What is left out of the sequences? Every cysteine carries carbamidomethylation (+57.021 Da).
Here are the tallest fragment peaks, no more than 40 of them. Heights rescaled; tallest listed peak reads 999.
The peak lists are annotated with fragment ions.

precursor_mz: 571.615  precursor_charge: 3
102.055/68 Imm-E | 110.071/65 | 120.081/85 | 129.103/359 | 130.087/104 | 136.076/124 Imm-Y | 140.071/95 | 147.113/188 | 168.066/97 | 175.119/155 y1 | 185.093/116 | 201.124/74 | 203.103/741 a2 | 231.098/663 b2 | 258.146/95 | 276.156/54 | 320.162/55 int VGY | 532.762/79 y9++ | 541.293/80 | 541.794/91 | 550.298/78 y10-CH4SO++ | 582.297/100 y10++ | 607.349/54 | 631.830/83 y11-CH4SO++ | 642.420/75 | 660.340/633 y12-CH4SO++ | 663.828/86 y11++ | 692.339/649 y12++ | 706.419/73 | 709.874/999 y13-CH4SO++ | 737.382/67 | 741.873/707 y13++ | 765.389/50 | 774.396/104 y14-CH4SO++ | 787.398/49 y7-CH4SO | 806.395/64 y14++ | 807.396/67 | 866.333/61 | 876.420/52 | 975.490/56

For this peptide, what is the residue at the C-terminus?
Arginine, i.e. R.

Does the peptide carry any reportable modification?
Yes. Mods: oxidation on M13.

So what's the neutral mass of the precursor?
1711.823 Da. Working: subtract the proton mass 1.00728 from the m/z, then multiply by 3.

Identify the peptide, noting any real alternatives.
TEVGYVGRDVESM(ox)VR, confident, 99%

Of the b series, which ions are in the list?
b2.

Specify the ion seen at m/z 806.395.
The m/z 806.395 peak is y14++, meaning the last 14 residues (EVGYVGRDVESMVR), charge 2+.

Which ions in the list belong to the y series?
y1, y9, y10, y11, y12, y13 and y14.